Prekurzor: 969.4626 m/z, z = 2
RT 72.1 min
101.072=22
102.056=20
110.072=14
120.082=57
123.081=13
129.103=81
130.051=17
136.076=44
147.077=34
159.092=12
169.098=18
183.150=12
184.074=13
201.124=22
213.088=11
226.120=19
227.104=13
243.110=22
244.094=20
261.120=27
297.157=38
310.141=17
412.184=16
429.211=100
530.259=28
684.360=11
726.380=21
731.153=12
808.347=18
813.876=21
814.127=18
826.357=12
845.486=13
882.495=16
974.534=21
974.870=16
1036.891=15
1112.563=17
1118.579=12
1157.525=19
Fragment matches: 261.120 is y2, 429.211 is y4, 530.259 is y5, 726.380 is y7, 1112.563 is y11, 826.357 is b9, 243.110 is y2-H2O, 244.094 is y2-NH3, 412.184 is y4-NH3, 808.347 is b9-H2O, 101.072 is a2, 297.157 is PAQ internal, 120.082 is F immonium
ID: AGFGGSFMAPSTTPVTPAQN (prob. 90%)
Modified residues: none; Formula: C85H128N22O28S; Calculated monoisotopic mass: 1936.8989 Da; Explained intensity: 43%; Bonds covered: 5 of 19; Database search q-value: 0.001; Organism: Mus musculus; Residues the ladder does not order: A1-A9, P10-T13, P14-V15, P17-A18, Q19-N20

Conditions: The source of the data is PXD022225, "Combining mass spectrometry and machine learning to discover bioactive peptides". Sample origin: Mus musculus. Experimental condition: material: brain; strain: C57BL/KS; genotype: Lepr db/+; health: lean control; time: age 15 weeks. The peptides went into the measurement without being digested by a protease. Method used for fragmentation: HCD.